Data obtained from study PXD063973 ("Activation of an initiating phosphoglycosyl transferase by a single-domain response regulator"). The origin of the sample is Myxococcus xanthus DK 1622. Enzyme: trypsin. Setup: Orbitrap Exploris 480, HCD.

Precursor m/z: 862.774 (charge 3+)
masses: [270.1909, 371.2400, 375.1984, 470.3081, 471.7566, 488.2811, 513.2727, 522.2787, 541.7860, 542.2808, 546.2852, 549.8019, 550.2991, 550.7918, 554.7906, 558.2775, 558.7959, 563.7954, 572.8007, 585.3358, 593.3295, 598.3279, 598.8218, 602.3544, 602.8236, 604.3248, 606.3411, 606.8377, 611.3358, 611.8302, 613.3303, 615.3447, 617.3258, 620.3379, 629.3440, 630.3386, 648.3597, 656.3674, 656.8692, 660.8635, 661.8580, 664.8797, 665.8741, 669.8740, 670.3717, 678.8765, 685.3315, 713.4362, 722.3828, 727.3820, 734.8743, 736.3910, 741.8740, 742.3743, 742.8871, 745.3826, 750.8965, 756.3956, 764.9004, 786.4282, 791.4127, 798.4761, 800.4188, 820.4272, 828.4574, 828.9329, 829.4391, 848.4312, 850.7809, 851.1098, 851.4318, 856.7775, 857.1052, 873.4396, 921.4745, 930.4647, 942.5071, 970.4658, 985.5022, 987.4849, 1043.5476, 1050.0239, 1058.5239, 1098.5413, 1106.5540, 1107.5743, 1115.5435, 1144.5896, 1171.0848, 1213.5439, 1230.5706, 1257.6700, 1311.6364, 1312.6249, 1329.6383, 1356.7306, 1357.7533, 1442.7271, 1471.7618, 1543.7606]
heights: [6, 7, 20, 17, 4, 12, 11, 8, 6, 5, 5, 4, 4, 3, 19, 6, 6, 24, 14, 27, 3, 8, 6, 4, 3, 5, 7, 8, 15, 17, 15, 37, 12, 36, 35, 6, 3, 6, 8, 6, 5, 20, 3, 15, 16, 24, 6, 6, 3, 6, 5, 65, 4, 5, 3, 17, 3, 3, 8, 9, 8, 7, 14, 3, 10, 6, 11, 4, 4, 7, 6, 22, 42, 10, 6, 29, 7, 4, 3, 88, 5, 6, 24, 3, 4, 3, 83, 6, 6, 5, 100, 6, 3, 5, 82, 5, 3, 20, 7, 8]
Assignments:
* 375.1984 = y3 +EAR
* 488.2811 = y4 +I
* 617.3258 = y5 +E
* 745.3826 = y6 +Q
* 873.4396 = y7 +Q
* 930.4647 = y8 +G
* 987.4849 = y9 +G
* 1058.5239 = y10 +A
* 1115.5435 = y11 +G
* 558.2775 = y11 2+
* 1230.5706 = y12 +D
* 1329.6383 = y13 +V
* 1442.7271 = y14 +I
* 1543.7606 = y15 +T
* 270.1909 = b2 +RI
* 371.2400 = b3 +T
* 470.3081 = b4 +V
* 585.3358 = b5 +D
* 713.4362 = b6 +K
* 828.4574 = b7 +D
* 942.5071 = b8 +N
* 471.7566 = b8 2+
* 1043.5476 = b9 +T
* 522.2787 = b9 2+
* 1144.5896 = b10 +T
* 572.8007 = b10 2+
* 1257.6700 = b11 +I
* 629.3440 = b11 2+
* 678.8765 = b12 2+ +V
* 1471.7618 = b13 +D
* 736.3910 = b13 2+
* 764.9004 = b14 2+ +G
* 800.4188 = b15 2+ +A
* 828.9329 = b16 2+ +G
* 921.4745 = b18 2+ +GQ
* 985.5022 = b19 2+ +Q
* 1050.0239 = b20 2+ +E
* 1106.5540 = b21 2+ +I
* 1171.0848 = b22 2+ +E
* 727.3820 = y6-H2O
* 970.4658 = y9-NH3
* 1213.5439 = y12-NH3
* 1311.6364 = y13-H2O
* 1312.6249 = y13-NH3
* 513.2727 = b9-H2O 2+
* 563.7954 = b10-H2O 2+
* 620.3379 = b11-H2O 2+
* 669.8740 = b12-H2O 2+
* 670.3717 = b12-NH3 2+
* 756.3956 = b14-NH3 2+
* 791.4127 = b15-H2O 2+
* 820.4272 = b16-NH3 2+
* 848.4312 = b17-H2O 2+
* 856.7775 = prec-H2O 3+
* 857.1052 = prec-NH3 3+
* 829.4391 = b16 2+ iso1
Leading candidate: RITVDKDNTTIVDGAGGQQEIEAR [0.99]
Modified residues: none
Formula: C106H180N34O41
Theoretical neutral mass: 2585.3045 Da
Explained intensity: 77%
Bonds covered: 21 of 23
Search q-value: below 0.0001
Protein's organism: Myxococcus xanthus
Observed mass: 2585.300 Da
Order not shown by the fragments: R1-I2, A23-R24